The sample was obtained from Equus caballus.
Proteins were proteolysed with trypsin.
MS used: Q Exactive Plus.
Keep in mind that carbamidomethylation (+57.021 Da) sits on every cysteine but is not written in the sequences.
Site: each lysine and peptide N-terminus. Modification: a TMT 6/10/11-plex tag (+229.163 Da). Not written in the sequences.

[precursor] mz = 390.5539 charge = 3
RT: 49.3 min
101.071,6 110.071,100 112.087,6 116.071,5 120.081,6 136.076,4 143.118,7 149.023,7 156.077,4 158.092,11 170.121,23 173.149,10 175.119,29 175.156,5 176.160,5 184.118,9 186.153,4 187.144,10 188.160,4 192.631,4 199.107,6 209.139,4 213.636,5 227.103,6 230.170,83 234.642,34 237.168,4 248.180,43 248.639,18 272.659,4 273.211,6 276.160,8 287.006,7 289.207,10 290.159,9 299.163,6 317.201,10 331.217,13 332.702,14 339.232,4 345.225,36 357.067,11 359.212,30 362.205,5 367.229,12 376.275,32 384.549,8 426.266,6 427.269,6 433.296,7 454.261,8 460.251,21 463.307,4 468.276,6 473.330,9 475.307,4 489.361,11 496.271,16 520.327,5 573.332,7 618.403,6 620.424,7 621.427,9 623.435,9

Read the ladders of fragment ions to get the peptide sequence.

The 3+ precursor at m/z 390.5539 corresponds to a neutral mass of 1168.640 Da.

The y-ion series, read from the C-terminus, with a start of 19.018 (water plus a proton):
y1 175.119: +156.101 = R
y3 345.225: +170.106 = maybe A + V, or G + L/I; order not shown
y4 460.251: +115.026 = D
y5 573.332: +113.081 = L/I
Subtracting the last y ion from MH+: 596.32 = a gap of unknown composition

b series from the N-terminal end, starting value H+ (1.007):
b1 359.212: +358.205 = E with the terminal +229.16
b2 496.271: +137.059 = H

The complement of y 573.332 lies 101.05 from b 496.271: T

The steps fix EHTLD[gap 170.106]R, where a mass stands for residues that they leave open. Any L could be I.

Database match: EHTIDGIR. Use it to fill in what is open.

The gap of 170.106 is GI, calculated 170.106.
The whole peptide comes to 1168.640 Da, against 1168.640 measured.

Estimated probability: 99%
Fragment assignments:
H immonium 110.07
R-NH3 immonium 112.09
y1-NH3 158.09
y1 175.12
cleaved tag 230.17
b2++ 248.64
b3-H2O++ 290.16
b3++ 299.16
a1 331.22
y3 345.23
b1 359.21
precursor-H2O+++ 384.55
y4 460.25
a2 468.28
b2 496.27
y5 573.33